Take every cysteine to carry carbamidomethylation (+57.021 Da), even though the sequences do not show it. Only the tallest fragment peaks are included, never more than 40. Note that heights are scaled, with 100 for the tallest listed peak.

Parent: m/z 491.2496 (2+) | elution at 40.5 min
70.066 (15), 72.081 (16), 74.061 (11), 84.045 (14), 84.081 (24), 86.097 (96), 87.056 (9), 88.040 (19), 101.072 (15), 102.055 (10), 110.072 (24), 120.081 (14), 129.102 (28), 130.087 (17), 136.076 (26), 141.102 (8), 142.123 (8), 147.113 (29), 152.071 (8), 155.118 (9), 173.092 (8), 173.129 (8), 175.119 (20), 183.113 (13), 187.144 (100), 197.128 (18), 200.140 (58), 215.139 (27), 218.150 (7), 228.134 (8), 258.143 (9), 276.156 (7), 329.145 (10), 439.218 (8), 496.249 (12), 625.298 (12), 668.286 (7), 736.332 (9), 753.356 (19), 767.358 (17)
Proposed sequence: TIVNDYEK
Assignment confidence: confident, 99%
Molecular formula: C43H68N10O16
Calculated monoisotopic mass: 980.4815 Da
Precursor mass error: +3.2 ppm
Cleavages seen: 5 of 7
Protein: Large ribosomal subunit protein bL19m (mrpl-19, Q95Y83)
Residues: 233-240
Order taken from the database: T1-I2, N4-D5
Fragment assignments: [(72.08, "imm(V)"), (74.06, "a(1)"), (84.05, "imm(E-H2O)"), (84.08, "imm(K-NH3)"), (86.10, "imm(L/I)"), (87.06, "imm(N)"), (88.04, "imm(D)"), (102.06, "imm(E)"), (129.10, "y(1)-H2O"), (130.09, "y(1)-NH3"), (136.08, "imm(Y)"), (147.11, "y(1)"), (187.14, "a(2)"), (197.13, "b(2)-H2O"), (215.14, "b(2)"), (258.14, "y(2)-H2O"), (276.16, "y(2)"), (329.15, "int(VND)"), (439.22, "y(3)"), (668.29, "y(5)"), (767.36, "y(6)")]

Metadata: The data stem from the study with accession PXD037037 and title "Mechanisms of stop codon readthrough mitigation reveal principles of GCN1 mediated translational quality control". The study covers Caenorhabditis elegans and Homo sapiens. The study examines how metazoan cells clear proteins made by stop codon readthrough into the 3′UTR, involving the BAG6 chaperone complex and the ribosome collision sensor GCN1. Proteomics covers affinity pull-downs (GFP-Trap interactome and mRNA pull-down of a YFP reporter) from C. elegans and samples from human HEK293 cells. Worm lysates were used for GFP-Trap or UV-crosslinked biotinylated-probe mRNA pull-down. Bound proteins were digested on-bead with the iST kit (trypsin) and measured label-free on a Q Exactive HF. The digest was prepared with trypsin. The measurements used Q Exactive HF as the mass spectrometer and HCD for fragmentation.